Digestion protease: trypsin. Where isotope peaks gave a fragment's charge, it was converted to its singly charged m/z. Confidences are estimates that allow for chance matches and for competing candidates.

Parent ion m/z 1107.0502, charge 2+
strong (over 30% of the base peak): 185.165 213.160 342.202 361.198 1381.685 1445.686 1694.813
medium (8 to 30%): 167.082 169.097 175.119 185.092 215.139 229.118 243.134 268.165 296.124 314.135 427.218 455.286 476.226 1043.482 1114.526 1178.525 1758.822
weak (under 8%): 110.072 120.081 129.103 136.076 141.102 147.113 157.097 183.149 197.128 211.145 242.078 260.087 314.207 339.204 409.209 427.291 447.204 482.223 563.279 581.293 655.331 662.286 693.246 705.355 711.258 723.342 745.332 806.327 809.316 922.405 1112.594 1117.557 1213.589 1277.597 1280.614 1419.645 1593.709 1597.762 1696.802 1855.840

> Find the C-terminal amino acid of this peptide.
R, that is, arginine.

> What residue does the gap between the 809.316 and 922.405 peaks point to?
Here the gap is 113.089, a match for leucine or isoleucine (L/I) with its residue mass of 113.084.

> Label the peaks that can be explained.
y1 = 175.12, y2 = 361.20, y3 = 476.23, y5 = 662.29, y6 = 809.32, y7 = 922.41, y10 = 1178.53, y11 = 1277.60, y13 = 1445.69, y13²⁺ = 723.34, y16 = 1758.82, b2 = 213.16, b3 = 342.20, b4 = 455.29, y10-CH4SO = 1114.53, y11-CH4SO = 1213.59, y13-CH4SO = 1381.69, y15-CH4SO = 1597.76, y16-CH4SO = 1694.81, a2 = 185.17, a3 = 314.21, a4 = 427.29, internal PA-CO = 141.10, internal PS-CO = 157.10, internal PS-H2O = 167.08, internal PA = 169.10, internal LP-CO = 183.15, internal PS = 185.09, internal LP = 211.15, internal EL-CO = 215.14, internal VE = 229.12, internal EL = 243.13, internal PAV = 268.17, internal PSE-H2O = 296.12, internal PSE = 314.14, internal PAVA = 339.20, internal ELPS = 427.22, internal PSEPA = 482.22, internal PSEPAV = 581.29

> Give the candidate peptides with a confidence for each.
IVELPSEPAVAGQLM(ox)ADDWR
Confidence: 99%

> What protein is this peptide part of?
RNA polymerase II-associated protein 3 (LOC118266110, A0A9R0DQH2, Spodoptera frugiperda), residues 263 to 282; number of other genes with the same peptide: 2.

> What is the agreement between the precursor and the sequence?
Compared with the calculated m/z (1107.0490), the error amounts to +1.1 ppm.

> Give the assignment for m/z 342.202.
The ion at m/z 342.202 is b3, corresponding to the first 3 residues (IVE), charge 1+.

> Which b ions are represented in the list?
b2, b3 and b4.